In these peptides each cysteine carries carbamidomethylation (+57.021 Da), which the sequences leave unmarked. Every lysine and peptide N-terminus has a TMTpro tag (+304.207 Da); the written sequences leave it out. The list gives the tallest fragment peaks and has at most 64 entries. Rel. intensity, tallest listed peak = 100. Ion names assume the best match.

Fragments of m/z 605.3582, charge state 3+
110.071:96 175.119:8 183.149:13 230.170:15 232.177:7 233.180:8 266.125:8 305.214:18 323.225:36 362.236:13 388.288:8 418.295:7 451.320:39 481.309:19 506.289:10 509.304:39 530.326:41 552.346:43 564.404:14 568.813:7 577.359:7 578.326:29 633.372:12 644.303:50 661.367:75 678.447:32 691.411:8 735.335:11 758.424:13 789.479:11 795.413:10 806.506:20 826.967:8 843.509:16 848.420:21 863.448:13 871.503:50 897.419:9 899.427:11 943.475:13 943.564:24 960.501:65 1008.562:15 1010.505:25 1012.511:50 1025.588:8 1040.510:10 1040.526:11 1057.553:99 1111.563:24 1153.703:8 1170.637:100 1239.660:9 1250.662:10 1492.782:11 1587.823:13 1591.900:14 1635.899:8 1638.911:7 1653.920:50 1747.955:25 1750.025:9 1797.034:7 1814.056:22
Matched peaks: imm H (110.071), tag ion (305.214), y(1)+ (451.320), b(2)+ (530.326), y(2)+ (564.404), b(7)++ (568.813), y(7)++ (577.359), a(3)+ (633.372), b(3)+ (661.367), y(3)+ (678.447), b(4)+ (758.424), y(4)-NH3+ (789.479), y(4)+ (806.506), a(5)+ (843.509), b(5)+ (871.503), y(5)+ (943.564), b(6)+ (1008.562), y(7)+ (1153.703), b(8)+ (1250.662), parent+ (1814.056)
Peptide: PQMPIHQNLK (very high)
Modified residues: only the fixed ones; Error: -0.1 ppm; Cleavages seen: 8 of 9; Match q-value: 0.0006; Residues the ladder does not order: P1-Q2

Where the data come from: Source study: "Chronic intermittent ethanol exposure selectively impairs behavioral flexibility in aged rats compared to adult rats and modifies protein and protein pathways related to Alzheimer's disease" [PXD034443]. Organism: Rattus norvegicus. Recorded for this sample: material: hippocampus; time: aged (70 weeks old at start); tmt mix: ethanol gavage and water gavage rats; fraction: 12. Proteins were subjected to digestion with trypsin. For these measurements the instrument was Q Exactive HF.